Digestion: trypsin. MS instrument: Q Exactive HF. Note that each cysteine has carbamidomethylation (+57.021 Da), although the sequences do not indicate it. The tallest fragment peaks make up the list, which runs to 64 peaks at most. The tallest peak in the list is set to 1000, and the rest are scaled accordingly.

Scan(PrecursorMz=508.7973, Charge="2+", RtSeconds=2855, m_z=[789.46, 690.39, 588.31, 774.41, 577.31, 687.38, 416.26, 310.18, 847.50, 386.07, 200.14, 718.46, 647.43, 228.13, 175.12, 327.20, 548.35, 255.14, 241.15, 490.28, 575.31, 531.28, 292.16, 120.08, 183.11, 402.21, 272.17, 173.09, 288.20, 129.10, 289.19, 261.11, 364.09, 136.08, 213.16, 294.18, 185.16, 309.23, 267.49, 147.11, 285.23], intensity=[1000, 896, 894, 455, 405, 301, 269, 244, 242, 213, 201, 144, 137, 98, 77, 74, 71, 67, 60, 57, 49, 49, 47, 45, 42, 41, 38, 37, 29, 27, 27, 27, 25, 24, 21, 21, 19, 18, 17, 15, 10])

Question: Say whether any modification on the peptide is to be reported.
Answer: Nope.

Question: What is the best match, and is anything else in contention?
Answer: NLVLSAFPR
ID confidence: confident, 99%
Competing matches: n/a

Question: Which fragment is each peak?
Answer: 175.12 (y1), 272.17 (y2), 490.28 (y4), 577.31 (y5), 690.39 (y6), 789.46 (y7), 228.13 (b2), 327.20 (b3), 255.14 (y2-17), 402.21 (y3-17), 310.18 (b3-17), 200.14 (a2), 185.16 (int. LV-28), 213.16 (int. LV), 120.08 (F immonium)

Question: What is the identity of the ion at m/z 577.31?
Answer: Peak at m/z 577.31, assigned y5: the last 5 residues (SAFPR), charge 1+.

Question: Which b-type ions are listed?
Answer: b2 and b3.

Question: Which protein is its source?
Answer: CCR4-NOT transcription complex subunit 1 (CHLRE_14g632950v5, A0A2K3CYY3), residues 2037 to 2045.